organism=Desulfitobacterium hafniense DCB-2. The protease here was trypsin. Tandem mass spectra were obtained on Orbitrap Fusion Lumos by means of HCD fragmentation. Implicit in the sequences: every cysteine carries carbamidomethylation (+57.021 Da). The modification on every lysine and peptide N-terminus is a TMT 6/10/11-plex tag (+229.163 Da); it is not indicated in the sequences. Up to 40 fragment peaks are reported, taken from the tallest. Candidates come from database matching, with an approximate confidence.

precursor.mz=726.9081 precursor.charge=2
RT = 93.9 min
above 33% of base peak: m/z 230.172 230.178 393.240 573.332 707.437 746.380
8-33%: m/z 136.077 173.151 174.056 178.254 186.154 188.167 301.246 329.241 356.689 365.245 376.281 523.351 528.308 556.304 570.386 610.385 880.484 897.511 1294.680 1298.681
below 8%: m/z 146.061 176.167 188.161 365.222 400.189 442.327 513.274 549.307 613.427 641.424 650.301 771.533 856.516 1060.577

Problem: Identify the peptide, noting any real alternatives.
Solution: YYW[+3.9949]PSFK (confidence 90%)

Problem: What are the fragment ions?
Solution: imm(Y) = 136.077 | cleaved tag = 230.172 | a1 = 365.245 | y1 = 376.281 | b1 = 393.240 | y2 = 523.351 | a2 = 528.308 | b2 = 556.304 | y3 = 610.385 | y4 = 707.437 | b3 = 746.380 | y5-NH3 = 880.484 | y5 = 897.511 | y6 = 1060.577

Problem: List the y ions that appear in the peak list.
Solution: y1, y2, y3, y4, y5 and y6.

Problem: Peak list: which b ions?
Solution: b1, b2 and b3.

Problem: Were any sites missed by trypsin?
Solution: None were missed.